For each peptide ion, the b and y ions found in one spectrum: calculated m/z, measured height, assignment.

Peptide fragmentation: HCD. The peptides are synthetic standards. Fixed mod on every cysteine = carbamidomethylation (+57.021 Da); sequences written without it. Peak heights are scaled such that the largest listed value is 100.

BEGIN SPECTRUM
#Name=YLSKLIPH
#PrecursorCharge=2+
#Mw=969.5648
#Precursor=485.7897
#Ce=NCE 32
#Peak m/z  Abundance %  annotation
156.0768  29  y1
253.1295  100  y2
277.1547  17  b2
304.2000  3  y5++
347.7159  16  y6++
364.1867  3  b3
366.2136  7  y3
404.2580  13  y7++
479.2976  9  y4
492.2816  3  b4
605.3657  9  b5
607.3926  6  y5
694.4246  29  y6
718.4498  10  b6
807.5087  5  y7
815.5026  3  b7
END SPECTRUM

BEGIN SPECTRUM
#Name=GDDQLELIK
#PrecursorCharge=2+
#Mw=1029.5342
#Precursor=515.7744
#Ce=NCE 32
#Peak m/z  Abundance %  annotation
147.1128  86  y1
173.0557  55  b2
260.1969  48  y2
288.0826  21  b3
372.2367  2  y6++
373.2809  36  y3
416.1412  7  b4
429.7502  3  y7++
502.3235  61  y4
529.2253  6  b5
615.4076  100  y5
658.2679  4  b6
743.4662  30  y6
771.3519  6  b7
858.4931  58  y7
884.4360  2  b8
END SPECTRUM

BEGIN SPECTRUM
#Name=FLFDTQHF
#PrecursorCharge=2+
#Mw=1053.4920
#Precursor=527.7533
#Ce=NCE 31
#Peak m/z  Abundance %  annotation
261.1598  29  b2
303.1452  63  y2
397.6770  3  y6++
431.2037  6  y3
454.2191  4  y7++
532.2514  20  y4
647.2784  34  y5
794.3468  100  y6
907.4308  17  y7
END SPECTRUM

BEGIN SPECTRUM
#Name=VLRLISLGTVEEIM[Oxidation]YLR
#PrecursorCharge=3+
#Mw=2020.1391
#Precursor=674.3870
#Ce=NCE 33
#Peak m/z  Abundance %  annotation
175.1190  64  y1
288.2030  15  y2
356.1965  8  y5++
369.2609  6  b3
451.2664  38  y3
482.3449  6  b4
595.4290  27  b5
598.3018  50  y4
682.4610  35  b6
711.3858  49  y5
795.5451  40  b7
840.4284  59  y6
852.5665  51  b8
953.6143  71  b9
969.4710  100  y7
1052.6826  21  b10
1068.5394  13  y8
1181.7252  10  b11
1226.6085  4  y10
1310.7678  16  b12
END SPECTRUM

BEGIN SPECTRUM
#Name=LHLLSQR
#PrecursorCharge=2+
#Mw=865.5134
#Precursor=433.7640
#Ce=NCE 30
#Peak m/z  Abundance %  annotation
175.1190  6  y1
251.1503  63  b2
252.1505  4  y4++
303.1775  1  y2
364.2343  14  b3
377.2219  57  y6++
390.2096  11  y3
503.2936  46  y4
616.3777  100  y5
753.4366  4  y6
END SPECTRUM

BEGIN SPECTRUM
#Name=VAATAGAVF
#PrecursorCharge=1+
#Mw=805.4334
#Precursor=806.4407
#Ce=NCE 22
#Peak m/z  Abundance %  annotation
166.0863  1  y1
265.1547  2  y2
343.1976  6  b4
393.2133  2  y4
414.2347  16  b5
464.2504  8  y5
471.2562  19  b6
542.2933  100  b7
565.2980  9  y6
636.3351  6  y7
641.3617  88  b8
END SPECTRUM

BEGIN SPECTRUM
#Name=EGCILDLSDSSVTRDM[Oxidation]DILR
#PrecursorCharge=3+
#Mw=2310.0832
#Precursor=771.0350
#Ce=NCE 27
#Peak m/z  Abundance %  annotation
347.1020  24  b3
401.2871  5  y3
460.1860  8  b4
573.2701  4  b5
654.8325  11  y11++
663.3494  1  y5
688.2971  3  b6
712.3459  11  y12++
755.8619  39  y13++
801.3811  3  b7
812.4040  32  y14++
869.9174  95  y15++
888.4131  1  b8
926.4595  100  y16++
983.0015  33  y17++
1063.0168  3  y18++
1091.5276  1  y19++
END SPECTRUM

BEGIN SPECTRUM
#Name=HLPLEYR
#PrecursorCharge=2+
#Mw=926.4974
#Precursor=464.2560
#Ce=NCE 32
#Peak m/z  Abundance %  annotation
175.1190  5  y1
251.1503  46  b2
338.1823  18  y2
339.1845  4  y5++
467.2249  1  y3
580.3090  2  y4
677.3617  100  y5
790.4457  9  y6
END SPECTRUM